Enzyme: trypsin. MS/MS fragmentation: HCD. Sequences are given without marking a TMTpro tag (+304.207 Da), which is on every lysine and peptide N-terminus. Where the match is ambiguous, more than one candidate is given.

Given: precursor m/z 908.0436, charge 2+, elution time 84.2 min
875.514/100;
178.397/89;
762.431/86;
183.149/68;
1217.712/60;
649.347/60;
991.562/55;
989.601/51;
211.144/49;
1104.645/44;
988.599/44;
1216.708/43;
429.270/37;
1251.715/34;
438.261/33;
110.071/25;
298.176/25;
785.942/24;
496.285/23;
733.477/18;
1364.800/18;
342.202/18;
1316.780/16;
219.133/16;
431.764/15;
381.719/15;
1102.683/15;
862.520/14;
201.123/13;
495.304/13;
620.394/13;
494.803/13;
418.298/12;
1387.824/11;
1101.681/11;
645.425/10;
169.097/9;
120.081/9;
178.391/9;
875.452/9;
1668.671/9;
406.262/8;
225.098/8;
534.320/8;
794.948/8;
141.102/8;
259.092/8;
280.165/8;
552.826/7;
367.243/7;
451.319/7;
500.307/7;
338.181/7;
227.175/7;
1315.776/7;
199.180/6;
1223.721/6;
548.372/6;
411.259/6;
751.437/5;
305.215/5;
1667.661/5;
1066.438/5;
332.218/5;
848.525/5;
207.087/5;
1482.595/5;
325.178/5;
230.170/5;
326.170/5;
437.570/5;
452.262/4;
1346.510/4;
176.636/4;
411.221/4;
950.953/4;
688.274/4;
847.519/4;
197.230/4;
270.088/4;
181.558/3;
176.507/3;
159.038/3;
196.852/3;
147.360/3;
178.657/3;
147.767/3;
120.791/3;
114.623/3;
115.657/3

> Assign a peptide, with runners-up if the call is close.
TQDLLLLDVAPLSL
Probability: 99%

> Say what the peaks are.
mz,ion
201.123,y2-H2O
219.133,y2
280.165,int PLS-H2O
298.176,int PLS
305.215,tag ion
332.218,y3
342.202,int DLL
406.262,b1
411.259,y4-H2O
429.270,y4
500.307,y5
534.320,b2
649.347,b3
762.431,b4
847.519,a5
875.514,b5
988.599,b6
989.601,b6 13C
1101.681,b7
1102.683,b7 13C
1216.708,b8
1217.712,b8 13C
1315.776,b9

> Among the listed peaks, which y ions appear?
y2, y3, y4 and y5.

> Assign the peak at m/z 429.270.
The signal at m/z 429.270 is annotated y4: the last 4 residues (PLSL), charge 1+.